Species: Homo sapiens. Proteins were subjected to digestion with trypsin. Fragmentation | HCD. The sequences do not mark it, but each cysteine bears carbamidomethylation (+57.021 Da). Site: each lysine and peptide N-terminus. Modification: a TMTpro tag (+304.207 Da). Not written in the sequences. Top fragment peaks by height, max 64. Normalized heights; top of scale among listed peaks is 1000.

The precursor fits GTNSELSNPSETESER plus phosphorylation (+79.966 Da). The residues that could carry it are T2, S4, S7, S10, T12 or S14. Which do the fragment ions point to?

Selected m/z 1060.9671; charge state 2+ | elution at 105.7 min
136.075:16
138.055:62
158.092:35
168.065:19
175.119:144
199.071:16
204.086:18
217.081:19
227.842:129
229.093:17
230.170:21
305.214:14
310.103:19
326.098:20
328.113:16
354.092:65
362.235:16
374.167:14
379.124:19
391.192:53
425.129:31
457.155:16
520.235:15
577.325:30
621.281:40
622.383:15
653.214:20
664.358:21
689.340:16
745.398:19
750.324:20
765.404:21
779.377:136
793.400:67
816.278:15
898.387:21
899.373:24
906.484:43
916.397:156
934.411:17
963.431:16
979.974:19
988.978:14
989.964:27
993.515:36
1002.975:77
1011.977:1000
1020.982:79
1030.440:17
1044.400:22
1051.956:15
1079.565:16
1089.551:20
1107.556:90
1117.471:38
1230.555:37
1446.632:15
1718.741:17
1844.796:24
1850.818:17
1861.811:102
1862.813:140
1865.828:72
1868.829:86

It is S10, and not T12, that fits y5+ at 621.281 and y6+ at 750.324. Ion evidence (b7+ at 993.515 and b8+ at 1107.556) fits S10, not S7. With the modification on S10 there is a fit to y3+ at 391.192, y5+ at 621.281 and y6+ at 750.324; with it on S14 there is not. The answer is S10, corresponding to GTNSELSNPS[Phospho]ETESER.

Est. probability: 0.99
Peak labels:
| m/z | ion |
|---|---|
| 158.092 | y1-NH3+ |
| 175.119 | y1+ |
| 199.071 | int SE-H2O |
| 217.081 | int SE |
| 305.214 | cleaved tag |
| 362.235 | b1+ |
| 374.167 | y3-NH3+ |
| 391.192 | y3+ |
| 520.235 | y4+ |
| 577.325 | b3+ |
| 621.281 | y5+ |
| 664.358 | b4+ |
| 750.324 | y6+ |
| 765.404 | a5+ |
| 793.400 | b5+ |
| 906.484 | b6+ |
| 916.397 | y8-H3PO4+ |
| 993.515 | b7+ |
| 1011.977 | precursor-H3PO4++ |
| 1030.440 | y9-H3PO4+ |
| 1051.956 | precursor-H2O++ |
| 1079.565 | a8+ |
| 1089.551 | b8-H2O+ |
| 1107.556 | b8+ |
| 1117.471 | y10-H3PO4+ |
| 1230.555 | y11-H3PO4+ |
| 1446.632 | y13-H3PO4+ |